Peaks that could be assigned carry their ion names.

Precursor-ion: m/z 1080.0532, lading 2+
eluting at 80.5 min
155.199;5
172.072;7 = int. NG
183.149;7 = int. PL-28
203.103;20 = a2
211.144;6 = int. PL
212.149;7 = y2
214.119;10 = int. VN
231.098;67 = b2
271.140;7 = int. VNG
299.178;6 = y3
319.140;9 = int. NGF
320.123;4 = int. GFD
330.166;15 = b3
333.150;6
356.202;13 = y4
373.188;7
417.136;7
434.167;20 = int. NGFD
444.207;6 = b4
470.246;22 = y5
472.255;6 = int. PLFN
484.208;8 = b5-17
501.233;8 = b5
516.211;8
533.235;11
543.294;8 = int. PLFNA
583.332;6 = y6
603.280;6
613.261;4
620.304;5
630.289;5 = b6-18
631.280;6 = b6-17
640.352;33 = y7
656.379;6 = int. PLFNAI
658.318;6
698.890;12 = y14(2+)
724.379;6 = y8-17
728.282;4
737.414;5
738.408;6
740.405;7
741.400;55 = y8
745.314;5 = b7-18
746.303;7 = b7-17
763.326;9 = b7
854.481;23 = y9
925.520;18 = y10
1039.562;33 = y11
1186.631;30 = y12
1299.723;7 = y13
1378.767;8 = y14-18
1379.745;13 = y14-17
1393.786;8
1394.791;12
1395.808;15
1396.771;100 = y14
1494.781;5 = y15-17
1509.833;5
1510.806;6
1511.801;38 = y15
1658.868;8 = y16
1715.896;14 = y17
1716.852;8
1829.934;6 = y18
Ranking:
1. TEVNGFDPLFNAITGLNGSGK(+8) [99%]
Chemical formula: C89[13C]6H147N23[15N]2O32
Theoretical neutral mass: 2158.0786 Da
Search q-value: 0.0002
Protein match: Structural maintenance of chromosomes protein 2 (SMC2, O95347)
Protein positions: 18-38
Species: Homo sapiens
Precursor neutral mass: 2158.092 Da

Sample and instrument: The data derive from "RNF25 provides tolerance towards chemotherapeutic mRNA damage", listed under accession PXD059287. In terms of species, the sample is from Homo sapiens. SILAC HAP1 lysates (RIPA, 500 mM NaCl, sonication) pooled 1:1:1, acetone precipitated, trypsin digested; diGly antibody or TiO2 enrichment, SCX fractionation, StageTips; nanoLC C18 55 cm, DDA top15 HCD on Orbitrap. Sample details: strain: HAP1; material: cells; dose: 5 µM; time: 4 hours; extract: diGly (ubiquitin remnant) peptide enrichment. Digestion enzyme: trypsin. Data were collected with HCD fragmentation on Q Exactive Plus.